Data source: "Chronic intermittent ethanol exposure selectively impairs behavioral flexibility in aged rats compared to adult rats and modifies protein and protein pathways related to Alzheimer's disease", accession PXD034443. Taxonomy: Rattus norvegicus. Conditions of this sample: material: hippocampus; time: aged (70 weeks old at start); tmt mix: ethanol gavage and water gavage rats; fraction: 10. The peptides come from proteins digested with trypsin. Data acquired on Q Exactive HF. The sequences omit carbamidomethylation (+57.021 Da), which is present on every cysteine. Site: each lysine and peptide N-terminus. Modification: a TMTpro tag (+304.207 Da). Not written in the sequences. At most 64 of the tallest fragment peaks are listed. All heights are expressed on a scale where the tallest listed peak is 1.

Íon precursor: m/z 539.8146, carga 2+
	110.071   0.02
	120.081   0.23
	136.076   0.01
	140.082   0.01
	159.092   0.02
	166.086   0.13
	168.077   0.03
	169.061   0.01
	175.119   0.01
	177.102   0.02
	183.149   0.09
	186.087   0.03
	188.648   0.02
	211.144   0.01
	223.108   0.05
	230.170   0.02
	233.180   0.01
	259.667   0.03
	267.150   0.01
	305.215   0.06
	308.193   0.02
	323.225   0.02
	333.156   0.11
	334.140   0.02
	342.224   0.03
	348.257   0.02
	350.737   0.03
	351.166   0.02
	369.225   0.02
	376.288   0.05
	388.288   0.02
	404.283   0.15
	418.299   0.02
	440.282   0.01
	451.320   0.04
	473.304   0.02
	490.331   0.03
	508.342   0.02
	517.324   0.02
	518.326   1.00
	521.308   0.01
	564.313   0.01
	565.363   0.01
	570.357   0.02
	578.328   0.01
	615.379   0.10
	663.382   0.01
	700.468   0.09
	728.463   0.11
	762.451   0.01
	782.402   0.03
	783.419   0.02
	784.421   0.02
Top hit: VNPIQGF
Match confidence: 99%
Modified residues: only the fixed ones; Chemical formula: C44[13C]7H80N10[15N]2O13; Monoisotopic mass: 1077.6143 Da; Error: +0.3 ppm; Measured neutral mass: 1077.615 Da; Peptide ends: one end was not made by the enzyme
What each peak is: Imm-F = 120.081 | y1 = 166.086 | PI-CO internal = 183.149 | QG internal = 186.087 | PI internal = 211.144 | y2 = 223.108 | cleaved tag = 305.215 | y3-H2O = 333.156 | y3-NH3 = 334.140 | y3 = 351.166 | a1 = 376.288 | b1 = 404.283 | a2 = 490.331 | b2 = 518.326 | b3 = 615.379 | a4 = 700.468 | b4 = 728.463